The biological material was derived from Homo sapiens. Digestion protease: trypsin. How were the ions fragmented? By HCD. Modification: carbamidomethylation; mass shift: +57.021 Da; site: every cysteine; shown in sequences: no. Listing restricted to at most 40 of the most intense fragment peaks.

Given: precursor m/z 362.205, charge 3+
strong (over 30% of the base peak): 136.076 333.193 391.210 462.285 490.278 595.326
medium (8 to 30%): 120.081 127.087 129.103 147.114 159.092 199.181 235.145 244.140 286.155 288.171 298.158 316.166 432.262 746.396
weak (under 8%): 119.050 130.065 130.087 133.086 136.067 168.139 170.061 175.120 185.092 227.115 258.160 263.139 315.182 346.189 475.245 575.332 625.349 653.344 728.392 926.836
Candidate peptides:
- RSFVYVWK - 0.99
Modified residues: none
Molecular formula: C54H77N13O11
Calculated monoisotopic mass: 1083.5866 Da
Backbone bonds with an ion: 6 of 7
Source protein: Melanocyte protein PMEL (PMEL, P40967)
Location: 147-154
Taxon: Homo sapiens
Neutral mass: 1083.593 Da
Peaks accounted for: {"immonium F": 120.081, "y1-H2O": 129.103, "y1-NH3": 130.087, "immonium Y": 136.076, "y1": 147.114, "immonium W": 159.092, "b2-NH3": 227.115, "int. VY-CO": 235.145, "b2": 244.140, "int. VW-CO": 258.160, "int. VY": 263.139, "int. VW": 286.155, "y2-H2O": 315.182, "y2-NH3": 316.166, "y2": 333.193, "b3": 391.210, "y3": 432.262, "a4": 462.285, "b4": 490.278, "y4": 595.326, "a5": 625.349, "b5": 653.344}